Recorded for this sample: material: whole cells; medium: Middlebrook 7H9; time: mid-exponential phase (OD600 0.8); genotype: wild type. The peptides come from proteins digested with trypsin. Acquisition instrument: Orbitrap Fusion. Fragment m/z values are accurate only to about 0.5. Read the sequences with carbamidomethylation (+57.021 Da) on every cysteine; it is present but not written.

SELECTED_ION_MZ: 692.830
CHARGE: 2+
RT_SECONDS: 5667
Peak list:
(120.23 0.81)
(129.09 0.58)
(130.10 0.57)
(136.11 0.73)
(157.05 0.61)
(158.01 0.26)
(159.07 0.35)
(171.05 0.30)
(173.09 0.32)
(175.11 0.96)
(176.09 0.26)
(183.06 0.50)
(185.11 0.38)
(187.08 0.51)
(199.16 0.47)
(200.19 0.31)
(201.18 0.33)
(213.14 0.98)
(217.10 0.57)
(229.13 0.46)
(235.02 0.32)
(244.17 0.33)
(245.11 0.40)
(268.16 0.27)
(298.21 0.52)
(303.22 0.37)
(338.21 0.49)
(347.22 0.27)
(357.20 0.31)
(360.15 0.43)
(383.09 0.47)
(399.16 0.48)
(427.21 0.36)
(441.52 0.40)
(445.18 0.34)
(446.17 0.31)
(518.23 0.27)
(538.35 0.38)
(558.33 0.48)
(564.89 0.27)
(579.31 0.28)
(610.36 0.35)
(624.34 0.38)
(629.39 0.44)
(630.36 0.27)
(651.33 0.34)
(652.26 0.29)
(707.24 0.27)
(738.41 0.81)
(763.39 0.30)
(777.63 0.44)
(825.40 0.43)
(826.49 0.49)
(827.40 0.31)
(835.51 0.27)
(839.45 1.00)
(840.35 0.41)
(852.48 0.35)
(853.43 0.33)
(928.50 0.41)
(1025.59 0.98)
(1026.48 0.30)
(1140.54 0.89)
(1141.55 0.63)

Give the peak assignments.
175.11: y1 +R
338.21: y2 +Y
538.35: y4 +AE
651.33: y5 +L
738.41: y6 +S
839.45: y7 +T
1025.59: y8 +W
1140.54: y9 +D
245.11: b2 +FP
360.15: b3 +D
217.10: a2
518.23: a4
136.11: immonium Y
159.07: immonium W
840.35: y7 M+1
1026.48: y8 M+1
1141.55: y9 M+1

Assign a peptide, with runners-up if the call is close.
FPDWTSLAEYR
Confidence in the match: 0.99
Alternative assignments: none in contention